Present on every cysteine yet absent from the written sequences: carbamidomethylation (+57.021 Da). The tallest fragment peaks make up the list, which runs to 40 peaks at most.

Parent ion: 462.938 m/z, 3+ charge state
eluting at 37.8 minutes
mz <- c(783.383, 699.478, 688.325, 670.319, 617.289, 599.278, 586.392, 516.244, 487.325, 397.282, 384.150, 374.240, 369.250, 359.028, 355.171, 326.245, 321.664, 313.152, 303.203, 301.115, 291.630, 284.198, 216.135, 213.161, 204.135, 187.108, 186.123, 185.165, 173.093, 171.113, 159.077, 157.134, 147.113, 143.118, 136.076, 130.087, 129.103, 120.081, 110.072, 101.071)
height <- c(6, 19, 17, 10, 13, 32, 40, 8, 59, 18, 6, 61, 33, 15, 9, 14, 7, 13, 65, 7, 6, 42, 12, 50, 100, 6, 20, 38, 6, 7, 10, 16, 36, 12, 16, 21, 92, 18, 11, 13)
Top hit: SKDGQTALVLAVGK
Reliability: confident, 99%
PTMs: none; Elemental formula: C60H107N17O20; Calculated mass: 1385.7878 Da; Cleavages seen: 10 of 13; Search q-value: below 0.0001; Measured neutral mass: 1385.792 Da; Order not shown by the fragments: S1-K2, D3-Q5
What each peak is:
m/z 147.113: y1
m/z 204.135: y2
m/z 303.203: y3
m/z 374.240: y4
m/z 487.325: y5
m/z 586.392: y6
m/z 699.478: y7
m/z 216.135: b2
m/z 516.244: b5
m/z 617.289: b6
m/z 688.325: b7
m/z 129.103: y1-H2O
m/z 130.087: y1-NH3
m/z 186.123: y2-H2O
m/z 187.108: y2-NH3
m/z 313.152: b3-H2O
m/z 599.278: b6-H2O
m/z 670.319: b7-H2O
m/z 143.118: int(AV-CO)
m/z 171.113: int(AV)
m/z 173.093: int(TA)
m/z 185.165: int(LV-CO)
m/z 213.161: int(LV)
m/z 284.198: int(ALV)
m/z 301.115: int(DGQ)
m/z 326.245: int(LVL)
m/z 397.282: int(ALVL)
m/z 101.071: Q immonium

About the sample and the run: Conditions of this sample: material: cell pellet. The protein sample was treated with trypsin for digestion. Instrument | Q Exactive.